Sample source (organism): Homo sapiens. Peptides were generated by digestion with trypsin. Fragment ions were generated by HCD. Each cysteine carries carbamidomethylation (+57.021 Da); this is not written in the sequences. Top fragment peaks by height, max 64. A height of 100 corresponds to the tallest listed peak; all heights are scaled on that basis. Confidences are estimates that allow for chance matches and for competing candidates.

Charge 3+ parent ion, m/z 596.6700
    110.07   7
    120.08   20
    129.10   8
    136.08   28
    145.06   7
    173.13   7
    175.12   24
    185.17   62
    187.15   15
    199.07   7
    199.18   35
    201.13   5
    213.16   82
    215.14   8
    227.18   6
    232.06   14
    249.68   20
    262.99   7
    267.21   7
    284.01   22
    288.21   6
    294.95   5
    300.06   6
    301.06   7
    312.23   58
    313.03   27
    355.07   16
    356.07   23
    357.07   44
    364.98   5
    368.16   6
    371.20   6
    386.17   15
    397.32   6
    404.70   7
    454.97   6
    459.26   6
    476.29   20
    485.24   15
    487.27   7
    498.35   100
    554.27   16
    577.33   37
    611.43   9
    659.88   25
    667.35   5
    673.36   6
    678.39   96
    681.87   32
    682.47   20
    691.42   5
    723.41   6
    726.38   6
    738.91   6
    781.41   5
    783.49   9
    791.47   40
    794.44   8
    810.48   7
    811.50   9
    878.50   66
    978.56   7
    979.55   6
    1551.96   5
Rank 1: VLVIPSSNVSITTSTIR via the M+1 peak
Conf.: 0.85
Competing matches: anything else, probability 0.15
Chemical formula: C78H139N21O26
Calculated monoisotopic mass: 1786.0200 Da
Bond coverage: 11 of 16
Species: Homo sapiens
Measured neutral mass: 1786.988 Da (M+1 peak)
Explained peaks:
    110.07   7 (unknown)
    120.08   20 (unknown)
    129.10   8 (unknown)
    136.08   28 (unknown)
    145.06   7 (unknown)
    173.13   7 (int. SI-28)
    175.12   24 (y(1))
    185.17   62 (a(2))
    187.15   15 (int. IT-28)
    199.07   7 (unknown)
    199.18   35 (unknown)
    201.13   5 (int. SI)
    213.16   82 (b(2))
    215.14   8 (int. IT)
    227.18   6 (unknown)
    232.06   14 (unknown)
    249.68   20 (unknown)
    262.99   7 (unknown)
    267.21   7 (unknown)
    284.01   22 (unknown)
    288.21   6 (y(2))
    294.95   5 (unknown)
    300.06   6 (unknown)
    301.06   7 (unknown)
    312.23   58 (b(3))
    313.03   27 (unknown)
    355.07   16 (unknown)
    356.07   23 (unknown)
    357.07   44 (unknown)
    364.98   5 (unknown)
    368.16   6 (unknown)
    371.20   6 (unknown)
    386.17   15 (int. PSSN)
    397.32   6 (unknown)
    404.70   7 (unknown)
    454.97   6 (unknown)
    459.26   6 (y(4)-17)
    476.29   20 (y(4))
    485.24   15 (int. PSSNV)
    487.27   7 (unknown)
    498.35   100 (unknown)
    554.27   16 (unknown)
    577.33   37 (y(5))
    611.43   9 (unknown)
    659.88   25 (unknown)
    667.35   5 (unknown)
    673.36   6 (y(13)-17(2+))
    678.39   96 (y(6))
    681.87   32 (y(13)(2+))
    682.47   20 (unknown)
    691.42   5 (unknown)
    723.41   6 (unknown)
    726.38   6 (unknown)
    738.91   6 (unknown)
    781.41   5 (unknown)
    783.49   9 (unknown)
    791.47   40 (y(7))
    794.44   8 (unknown)
    810.48   7 (b(8))
    811.50   9 (unknown)
    878.50   66 (y(8))
    978.56   7 (b(10)-18)
    979.55   6 (b(10)-17)
    1551.96   5 (unknown)